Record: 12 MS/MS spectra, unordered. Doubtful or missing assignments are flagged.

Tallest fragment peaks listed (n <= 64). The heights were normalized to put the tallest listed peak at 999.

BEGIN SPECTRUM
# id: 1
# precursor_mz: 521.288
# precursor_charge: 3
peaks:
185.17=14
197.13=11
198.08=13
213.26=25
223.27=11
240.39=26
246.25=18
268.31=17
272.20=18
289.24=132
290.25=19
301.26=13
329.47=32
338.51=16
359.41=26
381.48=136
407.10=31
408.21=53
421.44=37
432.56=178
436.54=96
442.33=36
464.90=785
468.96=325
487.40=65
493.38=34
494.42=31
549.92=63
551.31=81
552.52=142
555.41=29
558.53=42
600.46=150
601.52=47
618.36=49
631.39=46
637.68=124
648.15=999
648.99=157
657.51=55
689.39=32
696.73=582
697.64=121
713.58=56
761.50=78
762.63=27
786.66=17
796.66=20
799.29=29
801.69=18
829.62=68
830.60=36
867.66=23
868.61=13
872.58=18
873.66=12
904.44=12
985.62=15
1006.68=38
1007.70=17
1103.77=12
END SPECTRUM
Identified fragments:
289.24 → y2
551.31 → y4
761.50 → y6
381.48 → y6(2+)
493.38 → y8(2+)
329.47 → y8(3+)
549.92 → y9(2+)
648.15 → y11(2+)
432.56 → y11(3+)
696.73 → y12(2+)
464.90 → y12(3+)
637.68 → b11(2+)
762.63 → y6 M+1
Candidate: (cam)-LPPVLSHPIFDNR
Confidence in the match: 85%
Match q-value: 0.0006 | Protein's organism: Homo sapiens | Residues whose order the peaks leave open: P3-V4, S6-H7, P8-I9, F10-D11, N12-R13

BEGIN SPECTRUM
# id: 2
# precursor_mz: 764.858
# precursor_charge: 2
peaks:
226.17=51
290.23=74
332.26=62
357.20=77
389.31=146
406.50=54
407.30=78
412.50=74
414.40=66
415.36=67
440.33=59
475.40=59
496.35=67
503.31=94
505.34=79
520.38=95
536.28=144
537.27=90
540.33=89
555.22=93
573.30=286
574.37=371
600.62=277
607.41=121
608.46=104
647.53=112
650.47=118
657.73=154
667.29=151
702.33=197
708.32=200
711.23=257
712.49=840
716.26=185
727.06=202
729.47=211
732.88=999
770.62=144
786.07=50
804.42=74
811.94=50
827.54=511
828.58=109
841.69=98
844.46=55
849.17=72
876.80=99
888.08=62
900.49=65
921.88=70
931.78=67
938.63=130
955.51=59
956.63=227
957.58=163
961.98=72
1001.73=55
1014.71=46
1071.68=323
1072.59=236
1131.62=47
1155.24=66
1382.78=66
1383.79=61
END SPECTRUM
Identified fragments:
503.31 → y4
574.37 → y5
770.62 → y7
827.54 → y8
414.40 → y8(2+)
956.63 → y9
1071.68 → y10
536.28 → y10(2+)
600.62 → y11(2+)
573.30 → b5
702.33 → b6
955.51 → b9
1382.78 → b13
357.20 → y3-NH3
440.33 → b4-H2O
555.22 → b5-H2O
828.58 → y8 M+1
957.58 → y9 M+1
1072.59 → y10 M+1
1383.79 → b13 M+1
Candidate: (fo)-GEDKDEGPVAEQVK
Confidence in the match: 80%

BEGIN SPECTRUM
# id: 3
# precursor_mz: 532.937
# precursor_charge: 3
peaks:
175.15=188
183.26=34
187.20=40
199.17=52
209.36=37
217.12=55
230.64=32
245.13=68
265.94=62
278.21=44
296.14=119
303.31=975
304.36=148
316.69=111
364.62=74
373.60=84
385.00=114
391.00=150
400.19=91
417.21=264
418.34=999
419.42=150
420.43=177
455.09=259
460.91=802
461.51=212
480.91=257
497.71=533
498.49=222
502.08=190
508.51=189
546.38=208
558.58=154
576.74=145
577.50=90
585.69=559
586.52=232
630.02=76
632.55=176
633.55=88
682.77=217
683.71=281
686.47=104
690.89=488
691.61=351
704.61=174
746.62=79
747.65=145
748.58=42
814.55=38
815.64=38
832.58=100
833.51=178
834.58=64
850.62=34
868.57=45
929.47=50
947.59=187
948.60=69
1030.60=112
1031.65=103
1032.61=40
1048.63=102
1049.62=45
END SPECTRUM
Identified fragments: no assignments
Candidate: unidentified

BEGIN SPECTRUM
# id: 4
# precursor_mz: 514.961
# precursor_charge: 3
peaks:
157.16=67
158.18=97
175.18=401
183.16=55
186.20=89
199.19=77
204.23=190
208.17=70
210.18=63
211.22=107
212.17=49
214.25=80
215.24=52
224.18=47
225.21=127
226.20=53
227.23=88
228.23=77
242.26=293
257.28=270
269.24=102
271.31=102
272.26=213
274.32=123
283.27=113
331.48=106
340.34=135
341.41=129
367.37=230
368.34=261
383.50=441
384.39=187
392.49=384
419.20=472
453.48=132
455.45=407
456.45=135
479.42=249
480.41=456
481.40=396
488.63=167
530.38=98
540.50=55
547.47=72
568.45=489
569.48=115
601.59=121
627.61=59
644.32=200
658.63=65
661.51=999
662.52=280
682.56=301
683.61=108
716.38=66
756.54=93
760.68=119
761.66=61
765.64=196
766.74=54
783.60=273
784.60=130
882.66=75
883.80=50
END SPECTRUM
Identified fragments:
419.20 → y3
210.18 → y3(2+)
547.47 → y4
274.32 → y4(2+)
661.51 → y5
331.48 → y5(2+)
760.68 → y6
488.63 → y8(2+)
455.45 → b4
568.45 → b5
682.56 → b6
783.60 → b7
392.49 → b7(2+)
882.66 → b8
479.42 → y8-H2O(2+)
367.37 → b3-NH3
383.50 → b7-H2O(2+)
540.50 → a5
456.45 → b4 M+1
569.48 → b5 M+1
662.52 → y5 M+1
683.61 → b6 M+1
761.66 → y6 M+1
784.60 → b7 M+1
883.80 → b8 M+1
Candidate: RVQALNTVNQSK(cam)K
Confidence in the match: 50%
Competing matches: RVQALNTVNQSKK(cam) 25%
Localization is not certain.

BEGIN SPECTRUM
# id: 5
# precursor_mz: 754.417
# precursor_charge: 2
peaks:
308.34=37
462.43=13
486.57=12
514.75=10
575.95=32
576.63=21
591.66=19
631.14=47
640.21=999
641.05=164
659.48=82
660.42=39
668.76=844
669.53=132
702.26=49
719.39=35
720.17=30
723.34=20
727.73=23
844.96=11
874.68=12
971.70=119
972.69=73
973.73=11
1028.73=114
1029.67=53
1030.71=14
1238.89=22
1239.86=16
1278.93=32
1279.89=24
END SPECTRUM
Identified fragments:
659.48 → y7
971.70 → y10
1278.93 → y13
640.21 → y13(2+)
631.14 → y13-H2O(2+)
660.42 → y7 M+1
972.69 → y10 M+1
1279.89 → y13 M+1
Candidate: (cam)-ATPPIPSKPPGGFGK
Confidence in the match: 20%
Competing matches: ATPPIPSK(cam)PPGGFGK 20%
Localization is not certain.

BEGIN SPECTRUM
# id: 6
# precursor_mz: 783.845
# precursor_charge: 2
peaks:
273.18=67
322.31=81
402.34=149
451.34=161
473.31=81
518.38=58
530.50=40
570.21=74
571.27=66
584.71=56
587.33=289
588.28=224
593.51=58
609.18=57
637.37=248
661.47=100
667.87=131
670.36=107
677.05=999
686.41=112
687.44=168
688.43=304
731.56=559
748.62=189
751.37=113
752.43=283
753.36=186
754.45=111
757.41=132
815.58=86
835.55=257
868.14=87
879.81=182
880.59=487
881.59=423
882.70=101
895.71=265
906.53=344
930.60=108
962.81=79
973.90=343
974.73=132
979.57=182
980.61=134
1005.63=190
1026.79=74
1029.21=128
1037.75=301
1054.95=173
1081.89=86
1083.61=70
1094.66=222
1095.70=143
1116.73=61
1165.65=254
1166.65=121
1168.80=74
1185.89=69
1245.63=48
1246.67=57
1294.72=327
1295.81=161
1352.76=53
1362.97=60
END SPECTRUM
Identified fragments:
322.31 → y2
451.34 → y3
637.37 → y4
752.43 → y5
880.59 → y6
979.57 → y7
1094.66 → y8
1165.65 → y9
1294.72 → y10
273.18 → b2
402.34 → b3
473.31 → b4
687.44 → b6
815.58 → b7
930.60 → b8
1116.73 → b9
1245.63 → b10
570.21 → b5-H2O
670.36 → b6-NH3
980.61 → y7 M+1
1095.70 → y8 M+1
1166.65 → y9 M+1
1295.81 → y10 M+1
Candidate: (cam)-SQEADVQDWEFR
Confidence in the match: 65%

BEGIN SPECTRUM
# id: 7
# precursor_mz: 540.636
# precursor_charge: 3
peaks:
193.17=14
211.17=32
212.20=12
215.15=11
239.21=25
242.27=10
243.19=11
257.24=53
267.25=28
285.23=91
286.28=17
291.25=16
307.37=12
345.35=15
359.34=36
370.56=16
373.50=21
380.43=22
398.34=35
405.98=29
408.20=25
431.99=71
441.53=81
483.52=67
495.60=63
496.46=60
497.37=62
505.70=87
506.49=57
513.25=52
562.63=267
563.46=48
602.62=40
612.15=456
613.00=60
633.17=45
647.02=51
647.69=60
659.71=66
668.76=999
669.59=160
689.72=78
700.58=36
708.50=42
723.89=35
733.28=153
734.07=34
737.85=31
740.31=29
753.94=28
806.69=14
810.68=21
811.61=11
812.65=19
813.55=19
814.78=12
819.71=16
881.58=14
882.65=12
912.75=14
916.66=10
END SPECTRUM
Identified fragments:
441.53 → y7(2+)
505.70 → y8(2+)
562.63 → y9(2+)
612.15 → y10(2+)
668.76 → y11(2+)
733.28 → y12(2+)
285.23 → b2
398.34 → b3
497.37 → b4
257.24 → a2
Candidate: (ac)-LELVLEAHRPIC(cam)K
Confidence in the match: 75%

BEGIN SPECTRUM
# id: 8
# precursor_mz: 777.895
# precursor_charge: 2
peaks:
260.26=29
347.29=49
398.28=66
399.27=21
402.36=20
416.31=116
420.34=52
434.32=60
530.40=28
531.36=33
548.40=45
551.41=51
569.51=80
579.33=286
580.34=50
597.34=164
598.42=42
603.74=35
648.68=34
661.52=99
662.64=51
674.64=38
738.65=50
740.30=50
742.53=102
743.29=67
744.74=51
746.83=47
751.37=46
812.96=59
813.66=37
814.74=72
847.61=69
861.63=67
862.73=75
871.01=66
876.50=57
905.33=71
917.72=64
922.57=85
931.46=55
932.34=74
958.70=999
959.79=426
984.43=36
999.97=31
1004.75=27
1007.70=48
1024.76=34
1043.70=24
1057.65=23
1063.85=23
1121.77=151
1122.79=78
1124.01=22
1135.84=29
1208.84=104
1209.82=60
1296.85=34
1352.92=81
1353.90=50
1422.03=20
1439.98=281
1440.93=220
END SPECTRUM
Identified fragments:
260.26 → y2
347.29 → y3
434.32 → y4
1007.70 → y9
548.40 → b5
1121.77 → b10
1208.84 → b11
416.31 → y4-H2O
862.73 → y8-NH3
530.40 → b5-H2O
1122.79 → b10 M+1
1209.82 → b11 M+1
Candidate: (fo)-M(ox)GSDLKQGFISSLK
Confidence in the match: 30%
Competing matches: M(ox)GS(fo)DLKQGFISSLK 5%
Localization is not certain.

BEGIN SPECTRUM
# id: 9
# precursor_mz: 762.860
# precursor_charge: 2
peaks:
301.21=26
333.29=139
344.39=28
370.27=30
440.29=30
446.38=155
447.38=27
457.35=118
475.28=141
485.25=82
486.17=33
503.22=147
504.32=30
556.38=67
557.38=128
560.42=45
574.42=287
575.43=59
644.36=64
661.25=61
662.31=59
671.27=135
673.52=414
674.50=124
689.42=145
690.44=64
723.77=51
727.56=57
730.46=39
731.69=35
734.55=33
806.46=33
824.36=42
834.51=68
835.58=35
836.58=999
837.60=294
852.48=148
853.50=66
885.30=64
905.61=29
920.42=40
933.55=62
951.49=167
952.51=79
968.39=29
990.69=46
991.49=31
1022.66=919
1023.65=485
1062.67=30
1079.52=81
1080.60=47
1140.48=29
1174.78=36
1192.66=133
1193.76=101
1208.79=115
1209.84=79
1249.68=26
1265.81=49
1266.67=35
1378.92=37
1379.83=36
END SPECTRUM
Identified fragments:
333.29 → y3
446.38 → y4
574.42 → y5
673.52 → y6
836.58 → y7
1022.66 → y8
1208.79 → y9
1265.81 → y10
503.22 → b5
689.42 → b6
852.48 → b7
951.49 → b8
1079.52 → b9
1192.66 → b10
1249.68 → b11
556.38 → y5-H2O
557.38 → y5-NH3
485.25 → b5-H2O
671.27 → b6-H2O
834.51 → b7-H2O
933.55 → b8-H2O
1062.67 → b9-NH3
1174.78 → b10-H2O
475.28 → a5
447.38 → y4 M+1
486.17 → b5-H2O M+1
504.32 → b5 M+1
575.43 → y5 M+1
674.50 → y6 M+1
690.44 → b6 M+1
835.58 → b7-H2O M+1
837.60 → y7 M+1
853.50 → b7 M+1
952.51 → b8 M+1
1023.65 → y8 M+1
1080.60 → b9 M+1
1193.76 → b10 M+1
1209.84 → y9 M+1
1266.67 → y10 M+1
Candidate: N(deam)SGGWWYVQIGEK
Confidence in the match: 98%
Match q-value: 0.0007 | Protein's organism: Homo sapiens | Residues whose order the peaks leave open: N1-G3, E12-K13

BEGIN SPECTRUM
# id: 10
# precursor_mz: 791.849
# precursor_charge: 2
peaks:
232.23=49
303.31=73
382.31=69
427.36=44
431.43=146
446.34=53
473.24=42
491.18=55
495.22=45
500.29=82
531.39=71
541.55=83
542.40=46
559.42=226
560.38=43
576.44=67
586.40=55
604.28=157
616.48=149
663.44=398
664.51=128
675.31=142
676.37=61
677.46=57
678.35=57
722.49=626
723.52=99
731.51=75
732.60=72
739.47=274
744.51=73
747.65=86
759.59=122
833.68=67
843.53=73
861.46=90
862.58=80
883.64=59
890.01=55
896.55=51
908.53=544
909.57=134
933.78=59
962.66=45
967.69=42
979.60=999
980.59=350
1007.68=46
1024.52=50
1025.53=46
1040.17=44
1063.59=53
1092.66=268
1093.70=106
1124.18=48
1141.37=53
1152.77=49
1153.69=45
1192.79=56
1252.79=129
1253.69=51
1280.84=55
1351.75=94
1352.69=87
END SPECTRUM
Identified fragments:
431.43 → y4
559.42 → y5
722.49 → y6
908.53 → y7
979.60 → y8
1092.66 → y9
1252.79 → y10
491.18 → b5
604.28 → b6
675.31 → b7
861.46 → b8
1024.52 → b9
1351.75 → b12
739.47 → y13-H2O(2+)
473.24 → b5-H2O
586.40 → b6-H2O
843.53 → b8-H2O
576.44 → a6
560.38 → y5 M+1
676.37 → b7 M+1
723.52 → y6 M+1
909.57 → y7 M+1
980.59 → y8 M+1
1093.70 → y9 M+1
1253.69 → y10 M+1
1352.69 → b12 M+1
Candidate: SGDAC(cam)IAE(cam)YQQAGR
Confidence in the match: 90%
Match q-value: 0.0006 | Protein's organism: Escherichia coli | Residues whose order the peaks leave open: S1-A4, Q11-A12, G13-R14

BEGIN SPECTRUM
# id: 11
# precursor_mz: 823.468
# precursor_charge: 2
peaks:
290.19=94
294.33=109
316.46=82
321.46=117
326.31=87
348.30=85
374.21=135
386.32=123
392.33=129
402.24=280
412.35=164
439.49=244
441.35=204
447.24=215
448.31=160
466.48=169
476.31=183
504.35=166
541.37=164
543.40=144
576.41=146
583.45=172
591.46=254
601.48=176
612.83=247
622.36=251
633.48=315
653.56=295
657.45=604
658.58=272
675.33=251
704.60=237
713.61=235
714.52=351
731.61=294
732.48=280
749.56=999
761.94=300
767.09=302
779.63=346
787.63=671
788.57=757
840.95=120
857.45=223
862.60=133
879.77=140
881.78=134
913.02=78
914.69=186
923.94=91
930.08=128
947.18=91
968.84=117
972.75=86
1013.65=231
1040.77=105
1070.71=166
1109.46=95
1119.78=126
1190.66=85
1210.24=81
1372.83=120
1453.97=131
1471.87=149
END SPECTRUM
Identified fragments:
576.41 → y5
633.48 → y6
879.77 → y8
504.35 → y9(2+)
326.31 → b3
439.49 → b4
914.69 → b8
1013.65 → b9
1070.71 → b10
1372.83 → b13
1471.87 → b14
862.60 → y8-NH3
1190.66 → y11-NH3
749.56 → b7-H2O
1453.97 → b14-H2O
Candidate: (fo)-LALLLSQFVGSQSVR
Confidence in the match: 90%
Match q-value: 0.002 | Protein's organism: Homo sapiens | Residues whose order the peaks leave open: L1-L3, L5-S6, S11-S13

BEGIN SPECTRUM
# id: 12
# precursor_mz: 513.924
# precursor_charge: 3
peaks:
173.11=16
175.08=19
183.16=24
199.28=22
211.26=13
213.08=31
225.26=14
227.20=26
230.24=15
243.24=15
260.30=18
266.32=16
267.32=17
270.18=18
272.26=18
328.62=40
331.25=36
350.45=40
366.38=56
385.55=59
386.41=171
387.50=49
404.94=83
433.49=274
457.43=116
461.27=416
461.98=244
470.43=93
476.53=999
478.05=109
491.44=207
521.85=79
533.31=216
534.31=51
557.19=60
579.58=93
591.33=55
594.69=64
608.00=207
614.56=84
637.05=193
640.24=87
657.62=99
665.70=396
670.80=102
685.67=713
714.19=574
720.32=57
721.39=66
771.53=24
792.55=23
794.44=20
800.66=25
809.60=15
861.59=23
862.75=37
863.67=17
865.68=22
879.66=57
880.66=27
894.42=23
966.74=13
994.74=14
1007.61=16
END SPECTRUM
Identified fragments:
386.41 → y3
533.31 → y4
331.25 → y5(2+)
404.94 → y6(2+)
579.58 → y8(2+)
608.00 → y9(2+)
665.70 → y10(2+)
714.19 → y11(2+)
476.53 → y11(3+)
470.43 → y11-H2O(3+)
183.16 → a2
387.50 → y3 M+1
534.31 → y4 M+1
Candidate: LPDGYE(cam)FKFPNR
Confidence in the match: 60%

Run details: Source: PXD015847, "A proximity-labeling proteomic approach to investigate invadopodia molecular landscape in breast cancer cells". The biological material was derived from Homo sapiens. BioID proximity biotinylation was used to map the in-cell neighbours of the invadopodia protein Tks5 in MDA-MB-231 breast cancer cells seeded on gelatin. Biotinylated proteins captured from cells expressing full-length Tks5-BirA*, PX-domain-deleted Tks5-BirA* (short form, not localized to invadopodia) or BirA* alone were compared by label-free quantification, with biological duplicates each injected three times. The proteins underwent trypsin digestion. The spectra were recorded on LTQ Orbitrap Velos. Fragment masses are of low resolution, good to about 0.5 m/z.